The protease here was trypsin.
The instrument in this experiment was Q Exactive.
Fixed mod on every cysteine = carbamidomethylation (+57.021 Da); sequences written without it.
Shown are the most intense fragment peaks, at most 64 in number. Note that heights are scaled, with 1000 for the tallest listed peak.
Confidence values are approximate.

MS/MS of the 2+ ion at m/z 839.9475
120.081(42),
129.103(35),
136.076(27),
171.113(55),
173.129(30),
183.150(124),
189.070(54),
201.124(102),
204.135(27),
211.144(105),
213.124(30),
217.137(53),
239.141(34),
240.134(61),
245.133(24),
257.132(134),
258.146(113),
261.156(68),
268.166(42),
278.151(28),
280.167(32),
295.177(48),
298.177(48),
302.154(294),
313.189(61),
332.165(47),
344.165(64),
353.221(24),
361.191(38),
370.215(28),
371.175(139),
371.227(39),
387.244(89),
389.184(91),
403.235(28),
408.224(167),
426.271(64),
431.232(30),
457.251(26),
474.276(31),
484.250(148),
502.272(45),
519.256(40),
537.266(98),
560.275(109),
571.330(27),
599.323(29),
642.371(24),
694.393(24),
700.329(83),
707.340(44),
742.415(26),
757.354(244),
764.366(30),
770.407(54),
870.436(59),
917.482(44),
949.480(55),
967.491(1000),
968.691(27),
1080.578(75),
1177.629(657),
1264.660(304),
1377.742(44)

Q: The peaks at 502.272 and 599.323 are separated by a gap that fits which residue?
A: The peaks are 97.051 apart, matching proline (P) with residue mass 97.053.

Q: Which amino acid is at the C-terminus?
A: Lysine, symbol K.

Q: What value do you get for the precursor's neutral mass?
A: 1677.880 Da [(m/z − 1.00728) × 2].

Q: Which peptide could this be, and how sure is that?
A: LGMLSPLPLGYEFGGK [very strong]

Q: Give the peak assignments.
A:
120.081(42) imm. F,
129.103(35) y1-H2O,
136.076(27) imm. Y,
171.113(55) b2,
173.129(30) int(LS-CO),
183.150(124) int(PL-CO),
189.070(54) int(GM),
201.124(102) int(LS),
204.135(27) y2,
211.144(105) int(PL),
213.124(30) ?,
217.137(53) int(ML-CO),
239.141(34) ?,
240.134(61) ?,
245.133(24) int(ML),
257.132(134) ?,
258.146(113) ?,
261.156(68) y3,
268.166(42) int(PLG),
278.151(28) ?,
280.167(32) int(LSP-H2O),
295.177(48) ?,
298.177(48) int(LSP),
302.154(294) b3,
313.189(61) ?,
332.165(47) int(MLS),
344.165(64) ?,
353.221(24) ?,
361.191(38) ?,
370.215(28) ?,
371.175(139) ?,
371.227(39) ?,
387.244(89) ?,
389.184(91) int(GMLS),
403.235(28) ?,
408.224(167) y4,
426.271(64) ?,
431.232(30) int(PLGY),
457.251(26) ?,
474.276(31) a5,
484.250(148) y9++,
502.272(45) b5,
519.256(40) y5-H2O,
537.266(98) y5,
560.275(109) int(PLGYE),
571.330(27) a6,
599.323(29) b6,
642.371(24) ?,
694.393(24) b7-H2O,
700.329(83) y6,
707.340(44) int(PLGYEF),
742.415(26) ?,
757.354(244) y7,
764.366(30) ?,
770.407(54) ?,
870.436(59) y8,
917.482(44) ?,
949.480(55) y9-H2O,
967.491(1000) y9,
968.691(27) ?,
1080.578(75) y10,
1177.629(657) y11,
1264.660(304) y12,
1377.742(44) y13

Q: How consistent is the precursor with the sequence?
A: The calculated m/z comes out at 839.9473, for an error of +0.3 ppm.

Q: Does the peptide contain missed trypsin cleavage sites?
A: No missed cleavages.

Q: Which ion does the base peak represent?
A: The ion y9 gives the peak at m/z 967.491; it corresponds to the last 9 residues (PLGYEFGGK), charge 1+.